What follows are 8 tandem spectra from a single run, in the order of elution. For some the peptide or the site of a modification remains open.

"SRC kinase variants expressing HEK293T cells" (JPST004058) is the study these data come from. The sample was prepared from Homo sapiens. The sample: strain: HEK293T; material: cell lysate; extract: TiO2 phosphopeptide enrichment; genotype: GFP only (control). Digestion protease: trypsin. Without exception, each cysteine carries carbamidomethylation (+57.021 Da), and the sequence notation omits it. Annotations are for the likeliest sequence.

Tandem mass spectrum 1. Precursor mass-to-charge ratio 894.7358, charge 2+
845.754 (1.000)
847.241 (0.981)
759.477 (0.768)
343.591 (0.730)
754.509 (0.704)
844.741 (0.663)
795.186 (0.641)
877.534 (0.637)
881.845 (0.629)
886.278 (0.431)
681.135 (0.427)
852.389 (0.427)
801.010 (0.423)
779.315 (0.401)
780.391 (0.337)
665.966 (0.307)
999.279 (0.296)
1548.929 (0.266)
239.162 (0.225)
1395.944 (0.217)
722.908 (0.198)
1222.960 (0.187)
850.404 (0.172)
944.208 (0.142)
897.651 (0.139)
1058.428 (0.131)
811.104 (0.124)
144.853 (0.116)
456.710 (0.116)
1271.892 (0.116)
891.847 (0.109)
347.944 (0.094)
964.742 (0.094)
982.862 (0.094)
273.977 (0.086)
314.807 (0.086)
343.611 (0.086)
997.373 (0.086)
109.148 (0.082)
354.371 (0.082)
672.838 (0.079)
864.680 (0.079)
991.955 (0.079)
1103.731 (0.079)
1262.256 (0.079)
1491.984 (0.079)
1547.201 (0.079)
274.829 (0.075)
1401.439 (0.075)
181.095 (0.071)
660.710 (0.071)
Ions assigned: none
ID: unassigned

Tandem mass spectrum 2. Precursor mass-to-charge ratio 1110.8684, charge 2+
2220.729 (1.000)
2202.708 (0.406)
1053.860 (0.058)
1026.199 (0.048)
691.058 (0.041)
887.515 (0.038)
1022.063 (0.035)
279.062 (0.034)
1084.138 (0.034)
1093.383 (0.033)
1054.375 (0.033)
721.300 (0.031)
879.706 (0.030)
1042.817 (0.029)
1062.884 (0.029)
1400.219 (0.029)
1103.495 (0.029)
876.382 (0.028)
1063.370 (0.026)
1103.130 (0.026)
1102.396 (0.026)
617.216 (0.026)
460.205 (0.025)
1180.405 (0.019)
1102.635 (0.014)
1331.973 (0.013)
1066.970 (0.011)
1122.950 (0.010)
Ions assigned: none
ID: not identified

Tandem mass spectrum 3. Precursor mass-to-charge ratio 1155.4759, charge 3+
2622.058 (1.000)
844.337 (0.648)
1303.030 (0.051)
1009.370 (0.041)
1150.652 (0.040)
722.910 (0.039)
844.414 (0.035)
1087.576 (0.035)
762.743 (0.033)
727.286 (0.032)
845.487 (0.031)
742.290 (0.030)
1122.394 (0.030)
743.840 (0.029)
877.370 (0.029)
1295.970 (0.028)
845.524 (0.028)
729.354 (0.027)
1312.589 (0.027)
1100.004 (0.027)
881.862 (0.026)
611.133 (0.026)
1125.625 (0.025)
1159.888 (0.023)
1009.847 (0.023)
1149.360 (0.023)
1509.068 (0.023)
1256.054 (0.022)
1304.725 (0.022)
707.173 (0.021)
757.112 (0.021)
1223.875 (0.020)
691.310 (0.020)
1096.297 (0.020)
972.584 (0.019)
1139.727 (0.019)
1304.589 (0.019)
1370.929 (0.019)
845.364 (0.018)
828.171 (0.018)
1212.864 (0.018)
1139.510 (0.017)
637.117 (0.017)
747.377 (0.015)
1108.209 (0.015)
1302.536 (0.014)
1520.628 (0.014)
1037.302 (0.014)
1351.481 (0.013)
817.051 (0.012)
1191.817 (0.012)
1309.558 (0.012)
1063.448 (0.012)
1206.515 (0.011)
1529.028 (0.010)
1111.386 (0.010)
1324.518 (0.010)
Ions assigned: none
ID: unassigned

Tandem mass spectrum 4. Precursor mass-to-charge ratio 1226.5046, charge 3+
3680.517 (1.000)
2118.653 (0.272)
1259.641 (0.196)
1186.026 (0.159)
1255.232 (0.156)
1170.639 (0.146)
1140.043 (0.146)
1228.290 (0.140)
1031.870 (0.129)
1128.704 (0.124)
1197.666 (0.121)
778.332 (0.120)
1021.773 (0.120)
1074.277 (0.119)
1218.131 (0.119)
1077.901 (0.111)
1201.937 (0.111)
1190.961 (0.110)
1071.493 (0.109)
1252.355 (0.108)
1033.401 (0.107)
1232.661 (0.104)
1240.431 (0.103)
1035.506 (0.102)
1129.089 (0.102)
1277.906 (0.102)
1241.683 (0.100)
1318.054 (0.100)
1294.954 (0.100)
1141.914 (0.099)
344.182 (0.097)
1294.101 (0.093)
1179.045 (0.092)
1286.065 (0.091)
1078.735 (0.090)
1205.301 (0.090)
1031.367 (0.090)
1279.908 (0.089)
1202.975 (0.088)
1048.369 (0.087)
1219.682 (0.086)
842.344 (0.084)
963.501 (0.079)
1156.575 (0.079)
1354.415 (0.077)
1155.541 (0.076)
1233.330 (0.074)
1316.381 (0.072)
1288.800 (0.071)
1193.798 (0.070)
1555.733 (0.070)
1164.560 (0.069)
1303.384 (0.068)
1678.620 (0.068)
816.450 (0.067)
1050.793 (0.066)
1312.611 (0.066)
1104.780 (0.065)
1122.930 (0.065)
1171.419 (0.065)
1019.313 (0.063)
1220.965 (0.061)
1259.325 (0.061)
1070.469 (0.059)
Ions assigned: none
ID: unassigned

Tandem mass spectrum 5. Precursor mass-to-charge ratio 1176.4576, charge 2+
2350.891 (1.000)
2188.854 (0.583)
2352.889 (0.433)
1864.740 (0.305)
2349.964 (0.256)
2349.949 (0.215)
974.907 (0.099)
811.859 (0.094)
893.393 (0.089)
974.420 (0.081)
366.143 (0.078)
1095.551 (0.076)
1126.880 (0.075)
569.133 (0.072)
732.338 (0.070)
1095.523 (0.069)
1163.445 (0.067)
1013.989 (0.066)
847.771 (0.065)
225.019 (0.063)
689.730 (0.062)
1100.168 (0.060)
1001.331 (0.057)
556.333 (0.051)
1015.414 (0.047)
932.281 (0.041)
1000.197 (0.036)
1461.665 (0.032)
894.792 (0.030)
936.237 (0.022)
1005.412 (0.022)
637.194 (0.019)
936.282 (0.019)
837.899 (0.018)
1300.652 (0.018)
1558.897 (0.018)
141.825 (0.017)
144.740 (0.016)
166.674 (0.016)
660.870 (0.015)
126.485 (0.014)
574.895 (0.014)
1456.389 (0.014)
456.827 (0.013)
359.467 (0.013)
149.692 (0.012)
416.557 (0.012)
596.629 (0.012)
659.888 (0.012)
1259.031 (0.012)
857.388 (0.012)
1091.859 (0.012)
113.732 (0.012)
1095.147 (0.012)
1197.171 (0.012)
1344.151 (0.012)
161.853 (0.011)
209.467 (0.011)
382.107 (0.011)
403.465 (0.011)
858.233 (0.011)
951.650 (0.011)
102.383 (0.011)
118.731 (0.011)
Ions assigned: none
ID: no reliable match

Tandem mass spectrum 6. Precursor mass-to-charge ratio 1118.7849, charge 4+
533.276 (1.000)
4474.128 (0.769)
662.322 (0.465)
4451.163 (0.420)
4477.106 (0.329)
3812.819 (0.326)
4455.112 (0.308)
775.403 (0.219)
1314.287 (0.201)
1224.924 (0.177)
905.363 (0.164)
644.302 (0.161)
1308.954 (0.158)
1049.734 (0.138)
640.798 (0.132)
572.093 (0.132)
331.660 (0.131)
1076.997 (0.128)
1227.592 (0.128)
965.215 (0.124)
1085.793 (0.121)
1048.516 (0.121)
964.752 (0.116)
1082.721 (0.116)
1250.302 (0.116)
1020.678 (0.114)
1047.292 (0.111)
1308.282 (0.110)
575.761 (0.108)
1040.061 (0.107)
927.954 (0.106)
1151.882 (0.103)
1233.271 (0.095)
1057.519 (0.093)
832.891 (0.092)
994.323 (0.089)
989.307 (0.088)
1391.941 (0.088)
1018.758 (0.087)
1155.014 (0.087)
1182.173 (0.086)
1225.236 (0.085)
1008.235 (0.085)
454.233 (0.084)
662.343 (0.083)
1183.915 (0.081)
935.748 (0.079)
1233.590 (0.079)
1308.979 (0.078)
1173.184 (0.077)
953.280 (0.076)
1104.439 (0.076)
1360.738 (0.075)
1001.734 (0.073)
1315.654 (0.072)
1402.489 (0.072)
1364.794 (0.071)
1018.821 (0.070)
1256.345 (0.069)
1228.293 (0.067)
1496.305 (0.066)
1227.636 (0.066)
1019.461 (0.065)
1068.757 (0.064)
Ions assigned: none
ID: no peptide assigned

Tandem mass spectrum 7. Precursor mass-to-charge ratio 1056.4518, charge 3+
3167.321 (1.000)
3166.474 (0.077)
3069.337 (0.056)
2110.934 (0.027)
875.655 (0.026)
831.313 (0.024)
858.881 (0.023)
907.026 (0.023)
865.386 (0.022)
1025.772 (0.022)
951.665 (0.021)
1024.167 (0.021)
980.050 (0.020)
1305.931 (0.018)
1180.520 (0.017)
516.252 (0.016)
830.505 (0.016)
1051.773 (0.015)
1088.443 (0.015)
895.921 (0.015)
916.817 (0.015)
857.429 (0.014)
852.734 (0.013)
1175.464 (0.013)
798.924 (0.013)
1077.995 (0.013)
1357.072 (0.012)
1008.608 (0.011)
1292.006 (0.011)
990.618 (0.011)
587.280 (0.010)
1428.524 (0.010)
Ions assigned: none
ID: not identified

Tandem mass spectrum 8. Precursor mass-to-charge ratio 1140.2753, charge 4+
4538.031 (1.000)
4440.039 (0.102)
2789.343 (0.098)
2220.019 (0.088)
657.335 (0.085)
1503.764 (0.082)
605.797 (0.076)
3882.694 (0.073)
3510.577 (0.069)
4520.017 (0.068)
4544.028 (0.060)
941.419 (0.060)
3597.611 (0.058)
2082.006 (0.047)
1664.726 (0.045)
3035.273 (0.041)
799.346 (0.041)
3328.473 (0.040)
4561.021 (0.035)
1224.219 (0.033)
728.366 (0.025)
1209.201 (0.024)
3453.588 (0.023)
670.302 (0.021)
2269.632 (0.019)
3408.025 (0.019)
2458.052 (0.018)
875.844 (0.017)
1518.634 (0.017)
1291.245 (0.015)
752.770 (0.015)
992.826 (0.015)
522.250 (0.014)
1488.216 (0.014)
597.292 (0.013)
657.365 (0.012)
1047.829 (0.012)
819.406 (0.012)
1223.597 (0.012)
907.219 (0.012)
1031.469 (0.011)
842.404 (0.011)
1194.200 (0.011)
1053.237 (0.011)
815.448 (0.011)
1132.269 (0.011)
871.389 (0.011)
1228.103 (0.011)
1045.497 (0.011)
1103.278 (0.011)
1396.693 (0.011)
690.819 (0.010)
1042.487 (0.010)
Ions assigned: none
ID: none found